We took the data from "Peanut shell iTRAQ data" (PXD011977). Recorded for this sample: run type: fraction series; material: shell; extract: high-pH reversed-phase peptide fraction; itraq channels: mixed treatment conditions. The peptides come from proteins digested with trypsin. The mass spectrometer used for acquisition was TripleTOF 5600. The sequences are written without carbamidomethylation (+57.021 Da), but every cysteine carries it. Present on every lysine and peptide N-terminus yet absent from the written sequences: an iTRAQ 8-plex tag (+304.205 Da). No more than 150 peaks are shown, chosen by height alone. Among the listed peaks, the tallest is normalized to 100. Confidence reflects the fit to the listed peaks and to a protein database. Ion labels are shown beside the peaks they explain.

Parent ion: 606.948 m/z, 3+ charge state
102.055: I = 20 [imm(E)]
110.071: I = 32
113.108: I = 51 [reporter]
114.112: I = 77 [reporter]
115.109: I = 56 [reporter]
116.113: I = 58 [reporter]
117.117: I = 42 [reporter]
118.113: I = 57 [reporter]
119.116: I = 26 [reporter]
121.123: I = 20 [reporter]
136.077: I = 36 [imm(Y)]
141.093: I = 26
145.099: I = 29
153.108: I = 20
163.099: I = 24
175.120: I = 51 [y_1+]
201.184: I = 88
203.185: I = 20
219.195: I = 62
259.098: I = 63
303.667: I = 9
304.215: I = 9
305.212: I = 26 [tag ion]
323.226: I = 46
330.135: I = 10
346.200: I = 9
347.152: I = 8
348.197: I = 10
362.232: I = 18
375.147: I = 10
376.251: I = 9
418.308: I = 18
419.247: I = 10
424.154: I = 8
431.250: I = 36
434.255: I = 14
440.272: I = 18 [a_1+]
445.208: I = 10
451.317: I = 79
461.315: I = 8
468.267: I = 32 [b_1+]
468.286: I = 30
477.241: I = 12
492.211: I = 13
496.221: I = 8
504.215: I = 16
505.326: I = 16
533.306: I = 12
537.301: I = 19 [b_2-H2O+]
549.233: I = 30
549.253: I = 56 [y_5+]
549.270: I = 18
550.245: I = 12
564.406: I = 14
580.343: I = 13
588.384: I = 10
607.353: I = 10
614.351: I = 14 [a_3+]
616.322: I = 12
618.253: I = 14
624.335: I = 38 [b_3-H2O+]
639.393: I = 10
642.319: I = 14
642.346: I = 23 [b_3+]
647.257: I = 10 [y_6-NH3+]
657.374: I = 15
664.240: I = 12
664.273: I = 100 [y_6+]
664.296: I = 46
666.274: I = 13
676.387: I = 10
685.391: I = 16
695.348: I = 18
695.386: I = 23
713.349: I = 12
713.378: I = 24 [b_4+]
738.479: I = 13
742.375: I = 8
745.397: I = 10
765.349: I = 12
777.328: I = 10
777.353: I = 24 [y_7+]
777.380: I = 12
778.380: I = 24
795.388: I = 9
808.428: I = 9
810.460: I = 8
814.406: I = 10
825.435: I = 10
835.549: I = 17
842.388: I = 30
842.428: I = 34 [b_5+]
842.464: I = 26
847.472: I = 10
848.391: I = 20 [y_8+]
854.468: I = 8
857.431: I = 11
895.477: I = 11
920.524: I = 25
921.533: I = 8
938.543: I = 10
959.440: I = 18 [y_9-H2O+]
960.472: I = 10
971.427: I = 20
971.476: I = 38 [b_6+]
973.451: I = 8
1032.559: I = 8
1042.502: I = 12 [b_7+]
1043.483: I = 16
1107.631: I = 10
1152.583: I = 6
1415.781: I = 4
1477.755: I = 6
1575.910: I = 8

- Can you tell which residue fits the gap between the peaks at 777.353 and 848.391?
  The interval measures 71.038 and matches alanine (A), residue mass 71.037.

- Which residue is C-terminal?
  Residue: arginine (R).

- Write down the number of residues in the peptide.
  14 amino acid residues.

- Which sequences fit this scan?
  1. YSSAEEALN(deam)GGMER [99%]

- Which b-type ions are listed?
  b1, b3, b4, b5, b6 and b7.

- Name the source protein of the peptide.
  anthranilate synthase (Ahy_B09g099660, A0A444XUC6), residues 236 to 249 (shared; other genes: 1).

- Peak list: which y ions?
  y1, y5, y6, y7 and y8.

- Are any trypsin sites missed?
  Zero.